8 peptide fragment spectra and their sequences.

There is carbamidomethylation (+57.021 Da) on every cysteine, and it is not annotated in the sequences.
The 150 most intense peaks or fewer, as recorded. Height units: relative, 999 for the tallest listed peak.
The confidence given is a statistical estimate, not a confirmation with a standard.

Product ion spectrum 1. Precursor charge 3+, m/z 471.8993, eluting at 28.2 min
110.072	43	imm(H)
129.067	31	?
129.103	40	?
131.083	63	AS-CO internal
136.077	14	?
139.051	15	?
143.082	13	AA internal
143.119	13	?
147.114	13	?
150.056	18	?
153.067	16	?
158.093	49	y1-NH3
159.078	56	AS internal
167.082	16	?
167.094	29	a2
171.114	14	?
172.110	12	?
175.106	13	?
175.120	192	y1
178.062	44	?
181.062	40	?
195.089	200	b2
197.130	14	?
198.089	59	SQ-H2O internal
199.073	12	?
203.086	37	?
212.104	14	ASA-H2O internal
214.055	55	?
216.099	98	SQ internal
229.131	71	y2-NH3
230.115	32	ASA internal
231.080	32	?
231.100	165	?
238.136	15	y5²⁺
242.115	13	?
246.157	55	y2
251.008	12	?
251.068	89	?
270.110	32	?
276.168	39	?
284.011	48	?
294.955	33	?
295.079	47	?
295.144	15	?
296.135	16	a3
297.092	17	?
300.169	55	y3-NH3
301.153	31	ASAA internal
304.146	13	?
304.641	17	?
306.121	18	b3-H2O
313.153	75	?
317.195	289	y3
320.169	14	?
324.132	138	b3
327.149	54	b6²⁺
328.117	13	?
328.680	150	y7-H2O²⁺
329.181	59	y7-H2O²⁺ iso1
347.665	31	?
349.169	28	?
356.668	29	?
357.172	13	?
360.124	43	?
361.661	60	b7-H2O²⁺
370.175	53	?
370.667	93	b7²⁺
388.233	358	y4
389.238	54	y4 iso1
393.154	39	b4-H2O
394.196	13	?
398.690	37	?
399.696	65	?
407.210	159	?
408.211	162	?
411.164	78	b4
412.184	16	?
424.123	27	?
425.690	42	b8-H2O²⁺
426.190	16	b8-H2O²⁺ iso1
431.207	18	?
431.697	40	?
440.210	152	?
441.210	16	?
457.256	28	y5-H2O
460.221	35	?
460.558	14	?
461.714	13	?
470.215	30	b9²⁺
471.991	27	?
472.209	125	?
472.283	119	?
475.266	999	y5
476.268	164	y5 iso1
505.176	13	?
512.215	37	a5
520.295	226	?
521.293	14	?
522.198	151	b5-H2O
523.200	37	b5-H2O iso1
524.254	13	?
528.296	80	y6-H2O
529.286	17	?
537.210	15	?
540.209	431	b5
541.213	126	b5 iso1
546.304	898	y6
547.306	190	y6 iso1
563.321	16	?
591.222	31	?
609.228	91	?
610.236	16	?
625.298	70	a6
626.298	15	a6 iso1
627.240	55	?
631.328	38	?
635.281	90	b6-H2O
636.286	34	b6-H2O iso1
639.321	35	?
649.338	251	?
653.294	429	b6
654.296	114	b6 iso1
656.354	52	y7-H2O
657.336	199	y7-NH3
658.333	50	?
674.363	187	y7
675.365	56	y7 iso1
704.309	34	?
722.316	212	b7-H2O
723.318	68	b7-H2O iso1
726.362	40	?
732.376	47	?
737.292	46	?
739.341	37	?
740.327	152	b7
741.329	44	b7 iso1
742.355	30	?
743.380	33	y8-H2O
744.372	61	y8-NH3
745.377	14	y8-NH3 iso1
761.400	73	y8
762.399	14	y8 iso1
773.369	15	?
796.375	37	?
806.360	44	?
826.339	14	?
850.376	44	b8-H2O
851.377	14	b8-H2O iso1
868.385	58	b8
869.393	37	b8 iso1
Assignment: GHESELSQASAAAR
ID confidence: confident
Alternatives: none found

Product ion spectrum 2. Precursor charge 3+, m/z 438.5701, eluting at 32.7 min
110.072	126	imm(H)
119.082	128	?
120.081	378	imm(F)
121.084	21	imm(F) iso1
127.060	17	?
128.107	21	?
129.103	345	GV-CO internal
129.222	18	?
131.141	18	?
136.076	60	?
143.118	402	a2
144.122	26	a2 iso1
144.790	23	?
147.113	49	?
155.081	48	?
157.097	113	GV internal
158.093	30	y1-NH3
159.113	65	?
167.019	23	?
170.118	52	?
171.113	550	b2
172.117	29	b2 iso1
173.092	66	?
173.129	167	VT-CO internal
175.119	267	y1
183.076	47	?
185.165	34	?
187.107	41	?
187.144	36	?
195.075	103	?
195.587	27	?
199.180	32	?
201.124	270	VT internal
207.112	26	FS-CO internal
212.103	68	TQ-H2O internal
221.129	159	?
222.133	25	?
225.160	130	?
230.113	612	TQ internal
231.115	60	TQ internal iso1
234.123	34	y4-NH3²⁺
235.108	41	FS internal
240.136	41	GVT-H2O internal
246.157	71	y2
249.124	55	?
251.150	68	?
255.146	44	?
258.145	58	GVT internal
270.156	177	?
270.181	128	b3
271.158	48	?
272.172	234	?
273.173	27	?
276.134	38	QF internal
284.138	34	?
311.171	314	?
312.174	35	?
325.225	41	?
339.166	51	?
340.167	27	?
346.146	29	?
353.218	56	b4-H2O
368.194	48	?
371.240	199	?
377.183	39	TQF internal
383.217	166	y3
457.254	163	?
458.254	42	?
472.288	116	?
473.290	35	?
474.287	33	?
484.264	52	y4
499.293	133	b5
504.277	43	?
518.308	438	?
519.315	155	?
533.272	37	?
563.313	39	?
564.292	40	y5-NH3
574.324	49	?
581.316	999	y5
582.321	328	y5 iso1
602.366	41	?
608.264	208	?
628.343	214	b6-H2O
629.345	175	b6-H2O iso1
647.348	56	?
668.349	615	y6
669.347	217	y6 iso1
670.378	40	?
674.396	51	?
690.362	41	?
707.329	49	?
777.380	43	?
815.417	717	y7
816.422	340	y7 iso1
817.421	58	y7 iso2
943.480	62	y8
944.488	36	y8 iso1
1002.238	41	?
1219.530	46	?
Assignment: LGVTQFSPTHAR
ID confidence: confident
Alternatives: none found

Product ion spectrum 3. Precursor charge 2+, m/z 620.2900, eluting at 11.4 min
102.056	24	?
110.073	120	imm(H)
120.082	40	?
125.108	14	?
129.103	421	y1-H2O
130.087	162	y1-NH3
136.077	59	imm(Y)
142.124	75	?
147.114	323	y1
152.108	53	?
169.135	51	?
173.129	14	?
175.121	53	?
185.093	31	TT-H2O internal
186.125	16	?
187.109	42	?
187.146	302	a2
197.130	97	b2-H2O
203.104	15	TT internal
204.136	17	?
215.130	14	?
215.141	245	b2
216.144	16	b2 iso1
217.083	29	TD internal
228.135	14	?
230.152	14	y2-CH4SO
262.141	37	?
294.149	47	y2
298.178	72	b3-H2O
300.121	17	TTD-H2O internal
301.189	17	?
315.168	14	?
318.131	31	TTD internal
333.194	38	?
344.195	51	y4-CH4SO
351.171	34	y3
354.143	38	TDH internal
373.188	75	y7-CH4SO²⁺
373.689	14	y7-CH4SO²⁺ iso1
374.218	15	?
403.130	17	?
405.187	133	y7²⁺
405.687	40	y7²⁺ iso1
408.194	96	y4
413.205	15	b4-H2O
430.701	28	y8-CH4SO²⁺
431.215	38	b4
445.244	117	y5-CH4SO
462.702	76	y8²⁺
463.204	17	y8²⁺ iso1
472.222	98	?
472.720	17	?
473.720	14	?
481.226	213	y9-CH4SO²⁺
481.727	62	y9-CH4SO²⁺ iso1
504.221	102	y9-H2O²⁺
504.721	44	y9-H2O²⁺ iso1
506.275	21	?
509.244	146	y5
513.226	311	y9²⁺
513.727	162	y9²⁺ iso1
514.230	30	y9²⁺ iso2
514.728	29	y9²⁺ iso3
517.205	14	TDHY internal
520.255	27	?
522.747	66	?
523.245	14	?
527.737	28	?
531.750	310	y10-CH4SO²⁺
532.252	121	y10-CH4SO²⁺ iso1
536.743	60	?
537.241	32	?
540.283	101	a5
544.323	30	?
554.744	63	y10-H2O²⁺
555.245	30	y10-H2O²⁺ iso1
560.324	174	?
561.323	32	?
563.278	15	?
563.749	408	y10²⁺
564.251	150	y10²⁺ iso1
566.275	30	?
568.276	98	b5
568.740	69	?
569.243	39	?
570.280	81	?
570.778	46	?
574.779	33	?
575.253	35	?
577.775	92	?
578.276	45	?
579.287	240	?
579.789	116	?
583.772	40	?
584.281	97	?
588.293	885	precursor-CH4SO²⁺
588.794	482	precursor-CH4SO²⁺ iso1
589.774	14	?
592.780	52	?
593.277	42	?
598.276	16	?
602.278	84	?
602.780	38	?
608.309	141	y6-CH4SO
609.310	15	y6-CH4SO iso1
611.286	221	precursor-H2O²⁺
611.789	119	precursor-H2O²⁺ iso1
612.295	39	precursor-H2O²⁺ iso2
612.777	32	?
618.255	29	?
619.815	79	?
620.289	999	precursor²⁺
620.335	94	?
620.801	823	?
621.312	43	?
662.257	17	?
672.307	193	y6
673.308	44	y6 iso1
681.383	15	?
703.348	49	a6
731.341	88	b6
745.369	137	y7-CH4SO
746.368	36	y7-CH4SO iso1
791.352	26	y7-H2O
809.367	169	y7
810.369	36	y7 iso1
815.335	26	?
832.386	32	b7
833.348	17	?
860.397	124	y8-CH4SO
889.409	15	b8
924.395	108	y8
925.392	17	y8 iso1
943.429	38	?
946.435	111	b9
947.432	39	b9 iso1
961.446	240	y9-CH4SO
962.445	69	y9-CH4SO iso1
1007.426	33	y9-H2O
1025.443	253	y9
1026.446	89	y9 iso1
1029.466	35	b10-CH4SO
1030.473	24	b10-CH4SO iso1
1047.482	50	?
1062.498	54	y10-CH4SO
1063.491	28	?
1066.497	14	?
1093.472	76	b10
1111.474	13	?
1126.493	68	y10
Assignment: LTTDHYTGGM(ox)K
ID confidence: confident
Alternatives: none found

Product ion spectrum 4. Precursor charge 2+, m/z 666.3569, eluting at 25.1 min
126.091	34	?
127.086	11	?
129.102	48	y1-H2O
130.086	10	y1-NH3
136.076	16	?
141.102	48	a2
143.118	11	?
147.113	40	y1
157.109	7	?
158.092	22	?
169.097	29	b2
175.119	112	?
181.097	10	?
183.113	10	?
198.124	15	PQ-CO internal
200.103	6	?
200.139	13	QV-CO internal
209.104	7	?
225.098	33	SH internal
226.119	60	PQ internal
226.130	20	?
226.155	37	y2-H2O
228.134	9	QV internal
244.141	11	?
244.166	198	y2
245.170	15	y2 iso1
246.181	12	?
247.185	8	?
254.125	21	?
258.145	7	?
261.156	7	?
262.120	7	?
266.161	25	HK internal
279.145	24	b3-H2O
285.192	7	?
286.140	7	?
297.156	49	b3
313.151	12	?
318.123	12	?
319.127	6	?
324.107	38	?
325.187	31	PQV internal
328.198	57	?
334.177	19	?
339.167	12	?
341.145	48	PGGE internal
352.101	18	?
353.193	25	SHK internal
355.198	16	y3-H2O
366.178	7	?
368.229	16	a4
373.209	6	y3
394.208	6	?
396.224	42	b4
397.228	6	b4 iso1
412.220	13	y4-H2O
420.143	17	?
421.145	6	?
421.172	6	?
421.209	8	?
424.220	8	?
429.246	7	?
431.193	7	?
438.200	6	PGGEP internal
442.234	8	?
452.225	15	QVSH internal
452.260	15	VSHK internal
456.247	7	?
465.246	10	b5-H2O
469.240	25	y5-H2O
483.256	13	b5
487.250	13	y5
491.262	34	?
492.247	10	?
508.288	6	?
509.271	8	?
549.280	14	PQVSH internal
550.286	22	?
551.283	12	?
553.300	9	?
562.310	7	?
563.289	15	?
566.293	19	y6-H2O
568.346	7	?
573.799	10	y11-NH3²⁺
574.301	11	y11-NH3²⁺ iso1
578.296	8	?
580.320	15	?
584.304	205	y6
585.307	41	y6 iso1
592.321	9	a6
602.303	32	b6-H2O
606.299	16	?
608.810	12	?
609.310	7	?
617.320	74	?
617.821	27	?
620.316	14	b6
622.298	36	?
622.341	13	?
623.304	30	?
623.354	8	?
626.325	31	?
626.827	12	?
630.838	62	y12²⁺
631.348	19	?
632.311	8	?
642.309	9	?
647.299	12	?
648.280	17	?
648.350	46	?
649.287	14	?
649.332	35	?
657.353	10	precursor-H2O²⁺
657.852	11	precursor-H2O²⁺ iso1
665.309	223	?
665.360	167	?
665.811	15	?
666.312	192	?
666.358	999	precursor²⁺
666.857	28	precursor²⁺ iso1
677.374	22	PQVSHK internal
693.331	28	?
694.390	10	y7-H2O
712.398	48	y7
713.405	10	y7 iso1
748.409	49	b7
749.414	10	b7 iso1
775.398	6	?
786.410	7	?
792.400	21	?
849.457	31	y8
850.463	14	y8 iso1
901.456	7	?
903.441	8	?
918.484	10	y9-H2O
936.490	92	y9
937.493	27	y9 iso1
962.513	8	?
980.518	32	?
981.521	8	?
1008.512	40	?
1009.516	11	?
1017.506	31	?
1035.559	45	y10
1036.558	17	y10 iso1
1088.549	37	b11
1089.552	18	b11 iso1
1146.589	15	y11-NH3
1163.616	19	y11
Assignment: APQVSHKPGGEPK
ID confidence: confident
Alternatives: none found

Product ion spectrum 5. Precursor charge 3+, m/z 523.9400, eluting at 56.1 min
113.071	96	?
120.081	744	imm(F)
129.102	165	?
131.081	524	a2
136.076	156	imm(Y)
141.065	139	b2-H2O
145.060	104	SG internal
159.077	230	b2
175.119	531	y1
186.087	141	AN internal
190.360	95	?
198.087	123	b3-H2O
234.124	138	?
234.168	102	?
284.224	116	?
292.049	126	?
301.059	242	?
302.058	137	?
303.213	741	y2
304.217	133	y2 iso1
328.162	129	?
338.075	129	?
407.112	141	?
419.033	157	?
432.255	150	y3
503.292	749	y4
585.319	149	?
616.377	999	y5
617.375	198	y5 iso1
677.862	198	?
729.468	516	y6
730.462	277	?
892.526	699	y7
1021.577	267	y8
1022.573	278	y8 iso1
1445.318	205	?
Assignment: ASGANFEYIIAEKR picked at isotope +1
ID confidence: fairly confident
Alternatives: none found

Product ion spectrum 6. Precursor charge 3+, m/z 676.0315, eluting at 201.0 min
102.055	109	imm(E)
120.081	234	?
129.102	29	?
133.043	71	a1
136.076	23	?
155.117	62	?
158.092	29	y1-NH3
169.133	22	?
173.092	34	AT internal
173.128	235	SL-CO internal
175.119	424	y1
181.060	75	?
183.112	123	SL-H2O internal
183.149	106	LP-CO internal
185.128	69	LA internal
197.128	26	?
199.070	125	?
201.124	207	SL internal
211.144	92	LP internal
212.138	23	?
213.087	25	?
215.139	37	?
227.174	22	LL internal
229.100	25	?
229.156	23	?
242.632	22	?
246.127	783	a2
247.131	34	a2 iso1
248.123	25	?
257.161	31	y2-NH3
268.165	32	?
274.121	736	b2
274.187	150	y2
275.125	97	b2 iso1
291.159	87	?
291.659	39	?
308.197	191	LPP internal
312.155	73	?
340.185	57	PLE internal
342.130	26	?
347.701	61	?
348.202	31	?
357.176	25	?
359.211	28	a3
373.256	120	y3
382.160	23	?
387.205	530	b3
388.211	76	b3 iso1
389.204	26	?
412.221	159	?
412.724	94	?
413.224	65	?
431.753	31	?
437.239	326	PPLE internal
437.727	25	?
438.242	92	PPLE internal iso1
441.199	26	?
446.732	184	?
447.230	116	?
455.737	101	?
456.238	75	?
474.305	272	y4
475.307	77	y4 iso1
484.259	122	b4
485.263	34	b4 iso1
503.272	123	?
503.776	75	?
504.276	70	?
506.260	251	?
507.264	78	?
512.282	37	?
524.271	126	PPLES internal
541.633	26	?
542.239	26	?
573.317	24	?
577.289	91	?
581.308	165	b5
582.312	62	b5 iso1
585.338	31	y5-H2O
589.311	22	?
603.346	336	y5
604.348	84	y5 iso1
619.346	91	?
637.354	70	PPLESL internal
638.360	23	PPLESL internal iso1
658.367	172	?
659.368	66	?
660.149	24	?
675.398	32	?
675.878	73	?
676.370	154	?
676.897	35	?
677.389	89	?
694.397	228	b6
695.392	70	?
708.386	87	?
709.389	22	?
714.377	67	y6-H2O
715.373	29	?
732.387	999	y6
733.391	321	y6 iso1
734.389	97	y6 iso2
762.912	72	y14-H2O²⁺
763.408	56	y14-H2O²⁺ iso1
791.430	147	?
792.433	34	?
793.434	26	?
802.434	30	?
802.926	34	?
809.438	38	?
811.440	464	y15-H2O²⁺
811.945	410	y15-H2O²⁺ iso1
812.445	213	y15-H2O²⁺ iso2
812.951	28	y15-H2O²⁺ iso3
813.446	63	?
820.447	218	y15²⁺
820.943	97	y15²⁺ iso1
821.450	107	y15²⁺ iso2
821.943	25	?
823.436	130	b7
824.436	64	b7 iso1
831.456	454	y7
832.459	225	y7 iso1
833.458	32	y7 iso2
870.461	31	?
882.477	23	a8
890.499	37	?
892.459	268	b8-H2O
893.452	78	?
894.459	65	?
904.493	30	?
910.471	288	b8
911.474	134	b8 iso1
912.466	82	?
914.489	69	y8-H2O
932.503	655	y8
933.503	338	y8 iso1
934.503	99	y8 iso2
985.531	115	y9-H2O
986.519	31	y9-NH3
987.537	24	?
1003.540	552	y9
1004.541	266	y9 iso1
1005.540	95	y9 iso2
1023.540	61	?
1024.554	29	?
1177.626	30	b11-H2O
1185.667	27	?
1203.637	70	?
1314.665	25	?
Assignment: CLLPPLESLATVEETVVR
ID confidence: confident
Alternatives: none found

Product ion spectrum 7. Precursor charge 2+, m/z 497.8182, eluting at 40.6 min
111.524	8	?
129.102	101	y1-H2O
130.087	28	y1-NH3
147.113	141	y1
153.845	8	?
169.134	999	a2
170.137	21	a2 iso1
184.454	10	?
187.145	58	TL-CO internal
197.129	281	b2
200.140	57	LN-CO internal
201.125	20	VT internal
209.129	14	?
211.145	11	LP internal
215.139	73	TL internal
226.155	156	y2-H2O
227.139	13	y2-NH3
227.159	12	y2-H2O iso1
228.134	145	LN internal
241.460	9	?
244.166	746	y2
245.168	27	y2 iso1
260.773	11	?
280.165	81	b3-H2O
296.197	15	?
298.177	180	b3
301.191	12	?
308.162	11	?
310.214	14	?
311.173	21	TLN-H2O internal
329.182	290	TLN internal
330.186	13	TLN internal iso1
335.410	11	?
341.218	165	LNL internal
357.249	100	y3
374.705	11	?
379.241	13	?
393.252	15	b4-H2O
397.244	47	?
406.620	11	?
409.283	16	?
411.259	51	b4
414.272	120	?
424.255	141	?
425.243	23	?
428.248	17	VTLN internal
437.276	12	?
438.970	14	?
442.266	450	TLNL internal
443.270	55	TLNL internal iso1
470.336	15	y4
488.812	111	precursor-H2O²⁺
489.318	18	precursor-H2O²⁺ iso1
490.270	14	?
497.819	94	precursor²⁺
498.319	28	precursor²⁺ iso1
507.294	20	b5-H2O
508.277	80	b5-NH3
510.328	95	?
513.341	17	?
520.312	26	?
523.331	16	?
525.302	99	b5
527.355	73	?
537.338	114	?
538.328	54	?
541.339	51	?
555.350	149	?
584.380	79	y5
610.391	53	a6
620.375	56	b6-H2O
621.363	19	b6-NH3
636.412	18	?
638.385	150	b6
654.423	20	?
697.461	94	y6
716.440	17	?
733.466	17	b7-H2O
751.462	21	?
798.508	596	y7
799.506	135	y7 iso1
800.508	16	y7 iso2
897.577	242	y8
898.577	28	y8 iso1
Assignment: PVTLNLLPK
ID confidence: confident
Alternatives: none found

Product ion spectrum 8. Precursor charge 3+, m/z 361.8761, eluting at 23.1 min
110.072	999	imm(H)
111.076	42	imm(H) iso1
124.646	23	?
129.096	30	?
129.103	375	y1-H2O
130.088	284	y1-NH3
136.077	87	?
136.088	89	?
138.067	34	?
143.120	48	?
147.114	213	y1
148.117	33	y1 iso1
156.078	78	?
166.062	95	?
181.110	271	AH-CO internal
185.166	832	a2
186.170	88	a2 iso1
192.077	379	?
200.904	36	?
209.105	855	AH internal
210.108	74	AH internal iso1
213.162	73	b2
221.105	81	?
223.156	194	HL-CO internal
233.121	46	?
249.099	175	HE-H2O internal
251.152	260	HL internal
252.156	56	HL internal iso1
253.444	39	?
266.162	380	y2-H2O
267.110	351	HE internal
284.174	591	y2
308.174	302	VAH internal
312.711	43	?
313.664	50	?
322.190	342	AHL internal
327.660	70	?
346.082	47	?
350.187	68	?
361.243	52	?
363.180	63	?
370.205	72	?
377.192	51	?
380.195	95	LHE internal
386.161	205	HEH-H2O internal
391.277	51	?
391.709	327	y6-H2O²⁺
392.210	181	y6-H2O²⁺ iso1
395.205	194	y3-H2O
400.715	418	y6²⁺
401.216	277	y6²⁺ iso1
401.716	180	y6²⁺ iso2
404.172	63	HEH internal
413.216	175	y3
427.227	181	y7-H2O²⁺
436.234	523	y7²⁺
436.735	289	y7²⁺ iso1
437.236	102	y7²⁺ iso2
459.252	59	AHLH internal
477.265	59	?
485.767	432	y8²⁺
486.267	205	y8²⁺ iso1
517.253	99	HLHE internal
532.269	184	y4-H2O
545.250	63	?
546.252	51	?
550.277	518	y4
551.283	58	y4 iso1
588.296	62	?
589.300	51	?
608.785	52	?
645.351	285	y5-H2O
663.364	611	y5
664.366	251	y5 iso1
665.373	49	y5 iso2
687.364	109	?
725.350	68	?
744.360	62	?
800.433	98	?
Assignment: LVAHLHEHK
ID confidence: confident
Alternatives: none found

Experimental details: Taxon: Homo sapiens. Fragmentation was done with HCD.